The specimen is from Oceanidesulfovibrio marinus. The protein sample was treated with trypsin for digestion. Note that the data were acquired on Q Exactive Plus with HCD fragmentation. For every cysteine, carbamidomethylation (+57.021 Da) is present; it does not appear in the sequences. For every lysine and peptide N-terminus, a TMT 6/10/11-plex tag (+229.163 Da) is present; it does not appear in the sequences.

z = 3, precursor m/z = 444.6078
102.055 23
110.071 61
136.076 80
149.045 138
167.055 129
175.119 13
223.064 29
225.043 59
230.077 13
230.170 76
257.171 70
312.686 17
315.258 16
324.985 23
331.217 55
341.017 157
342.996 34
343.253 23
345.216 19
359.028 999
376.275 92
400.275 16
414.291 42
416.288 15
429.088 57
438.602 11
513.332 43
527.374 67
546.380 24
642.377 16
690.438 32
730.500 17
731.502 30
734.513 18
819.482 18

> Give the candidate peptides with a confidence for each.
IALYEHK (confident)

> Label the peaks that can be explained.
y1 +K (376.275); y2 +H (513.332); y2(2+) (257.171); y3 +E (642.377); b1 +I (343.253); b2 +A (414.291); b3 +L (527.374); b4 +Y (690.438); b5 +E (819.482); y3-18(2+) (312.686); a1 (315.258); precursor-18(3+) (438.602); immonium E (102.055); immonium H (110.071); immonium Y (136.076); intact tag (230.170)

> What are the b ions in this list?
b1, b2, b3, b4 and b5.

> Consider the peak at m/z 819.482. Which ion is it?
The ion b5 gives the peak at m/z 819.482; it corresponds to the first 5 residues (IALYE), charge 1+.

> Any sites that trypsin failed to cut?
Count: 0.

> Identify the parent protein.
Glucose-6-phosphate isomerase (pgi, A0ABX6NKC6), residues 487 to 493.